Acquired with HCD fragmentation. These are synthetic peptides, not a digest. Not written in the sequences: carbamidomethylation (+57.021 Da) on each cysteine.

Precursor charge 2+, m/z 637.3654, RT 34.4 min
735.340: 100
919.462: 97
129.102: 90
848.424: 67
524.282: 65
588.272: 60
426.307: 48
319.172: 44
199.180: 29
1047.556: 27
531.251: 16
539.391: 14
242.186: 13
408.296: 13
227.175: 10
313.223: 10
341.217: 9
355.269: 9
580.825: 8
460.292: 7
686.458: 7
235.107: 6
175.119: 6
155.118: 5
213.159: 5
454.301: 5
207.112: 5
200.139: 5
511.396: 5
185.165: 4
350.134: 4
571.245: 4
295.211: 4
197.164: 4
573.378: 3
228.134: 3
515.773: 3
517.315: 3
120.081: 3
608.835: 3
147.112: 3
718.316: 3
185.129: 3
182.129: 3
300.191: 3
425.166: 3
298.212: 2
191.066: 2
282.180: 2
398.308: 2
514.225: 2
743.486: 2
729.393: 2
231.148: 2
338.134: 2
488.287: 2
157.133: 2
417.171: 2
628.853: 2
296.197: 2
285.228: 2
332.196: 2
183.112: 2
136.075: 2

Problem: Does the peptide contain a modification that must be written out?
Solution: No reportable modification.

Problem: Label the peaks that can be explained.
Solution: 175.119 [y1 +R], 319.172 [y3 +GS], 531.251 [y5 +PD], 588.272 [y6 +G], 735.340 [y7 +F], 848.424 [y8 +I], 919.462 [y9 +A], 1047.556 [y10 +K], 524.282 [y10(2+)], 580.825 [y11(2+) +L], 227.175 [b2 +LL], 355.269 [b3 +K], 426.307 [b4 +A], 539.391 [b5 +I], 686.458 [b6 +F], 743.486 [b7 +G], 417.171 [y4-17], 514.225 [y5-17], 571.245 [y6-17], 718.316 [y7-17], 515.773 [y10-17(2+)], 408.296 [b4-18], 199.180 [a2], 511.396 [a5], 628.853 [precursor-17(2+)], 157.133 [int. AI-28], 185.129 [int. AI], 200.139 [int. KA], 242.186 [int. LK], 313.223 [int. LKA], 332.196 [int. AIF], 460.292 [int. KAIF], 120.081 [Imm-F]

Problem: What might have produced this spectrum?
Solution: LLKAIFGPDGSR [99%]